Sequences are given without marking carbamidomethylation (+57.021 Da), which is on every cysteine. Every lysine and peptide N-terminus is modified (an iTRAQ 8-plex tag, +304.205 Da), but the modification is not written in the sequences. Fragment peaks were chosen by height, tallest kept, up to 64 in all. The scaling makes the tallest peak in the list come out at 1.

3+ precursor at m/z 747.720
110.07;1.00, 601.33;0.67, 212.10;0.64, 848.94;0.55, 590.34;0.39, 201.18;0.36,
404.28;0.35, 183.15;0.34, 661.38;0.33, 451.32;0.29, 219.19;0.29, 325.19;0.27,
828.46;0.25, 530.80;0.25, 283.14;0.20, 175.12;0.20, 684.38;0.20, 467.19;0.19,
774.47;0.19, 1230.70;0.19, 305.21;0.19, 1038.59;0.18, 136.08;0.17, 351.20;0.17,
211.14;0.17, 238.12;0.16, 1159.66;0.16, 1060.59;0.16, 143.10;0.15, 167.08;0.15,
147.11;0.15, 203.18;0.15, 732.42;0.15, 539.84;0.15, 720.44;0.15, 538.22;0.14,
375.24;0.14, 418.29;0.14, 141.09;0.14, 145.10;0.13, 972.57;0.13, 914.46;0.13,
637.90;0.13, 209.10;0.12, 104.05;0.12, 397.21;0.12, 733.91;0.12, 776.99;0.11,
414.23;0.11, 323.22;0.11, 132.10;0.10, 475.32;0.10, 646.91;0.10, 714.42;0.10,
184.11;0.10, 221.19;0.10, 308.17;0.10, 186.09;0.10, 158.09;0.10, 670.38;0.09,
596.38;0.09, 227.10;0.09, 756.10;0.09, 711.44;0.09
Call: VADALTNAVAHVDDMPNAL, probability 99%
Formula: C89[13C]7H157N26[15N]O32S; Matched intensity: 36%; Taxon: Homo sapiens; Termini: one end was not made by the enzyme; Order not fixed by the main ion series: T6-A8, P16-A18
Peak labels:
* 104.05 = immonium M
* 110.07 = immonium H
* 132.10 = y1
* 283.14 = internal PNA
* 308.17 = internal VAH
* 397.21 = y4-17
* 404.28 = b1
* 414.23 = y4
* 475.32 = b2
* 590.34 = b3
* 661.38 = b4
* 684.38 = b11^2
* 733.91 = b12^2
* 774.47 = b5
* 848.94 = b14^2
* 914.46 = b15^2
* 1060.59 = b8
* 1159.66 = b9
* 1230.70 = b10

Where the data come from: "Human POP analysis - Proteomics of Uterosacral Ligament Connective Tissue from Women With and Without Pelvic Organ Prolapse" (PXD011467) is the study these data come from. Source species: Homo sapiens. Experimental condition: material: uterosacral ligament connective tissue. Cleaved with trypsin. Spectra were acquired on Q Exactive.